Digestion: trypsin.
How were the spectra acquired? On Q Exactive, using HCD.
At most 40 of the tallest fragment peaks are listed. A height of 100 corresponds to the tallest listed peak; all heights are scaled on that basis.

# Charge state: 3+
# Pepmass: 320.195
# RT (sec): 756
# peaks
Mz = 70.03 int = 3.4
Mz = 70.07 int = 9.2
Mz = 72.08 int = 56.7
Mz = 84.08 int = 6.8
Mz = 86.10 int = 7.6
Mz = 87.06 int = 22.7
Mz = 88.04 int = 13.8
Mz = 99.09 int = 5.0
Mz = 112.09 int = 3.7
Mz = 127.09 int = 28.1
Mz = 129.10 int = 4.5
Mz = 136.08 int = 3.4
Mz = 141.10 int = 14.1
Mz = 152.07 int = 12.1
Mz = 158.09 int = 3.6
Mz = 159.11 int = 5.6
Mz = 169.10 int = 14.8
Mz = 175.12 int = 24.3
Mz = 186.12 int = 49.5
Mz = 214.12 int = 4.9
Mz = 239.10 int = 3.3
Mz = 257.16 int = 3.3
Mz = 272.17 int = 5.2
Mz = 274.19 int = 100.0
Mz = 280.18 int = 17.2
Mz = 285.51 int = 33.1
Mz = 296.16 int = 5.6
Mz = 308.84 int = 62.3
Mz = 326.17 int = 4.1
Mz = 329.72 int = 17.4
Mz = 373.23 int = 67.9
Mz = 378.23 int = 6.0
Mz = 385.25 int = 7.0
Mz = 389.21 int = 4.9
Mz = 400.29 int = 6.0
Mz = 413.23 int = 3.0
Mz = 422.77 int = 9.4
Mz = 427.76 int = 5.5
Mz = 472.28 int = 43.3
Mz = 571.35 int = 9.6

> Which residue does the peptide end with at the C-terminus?
Arginine (R)

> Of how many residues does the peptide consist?
Number of residues: 8.

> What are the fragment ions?
V immonium (72.08) | a1 (87.06) | D immonium (88.04) | R-NH3 immonium (112.09) | y1-NH3 (158.09) | y1 (175.12) | a2 (186.12) | b2 (214.12) | y2-NH3 (257.16) | y2 (274.19) | y4++ (280.18) | y5++ (329.72) | y6++ (373.23) | int VK(+42.05)D (385.25) | y3 (389.21) | y7++ (422.77) | int SVK(+42.05)D (472.28)

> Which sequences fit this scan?
  NVSVK(+42.05)DVR	0.90

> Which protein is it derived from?
Elongation factor 1-alpha 1 (Eef1a1, P10126), residues 314 to 321.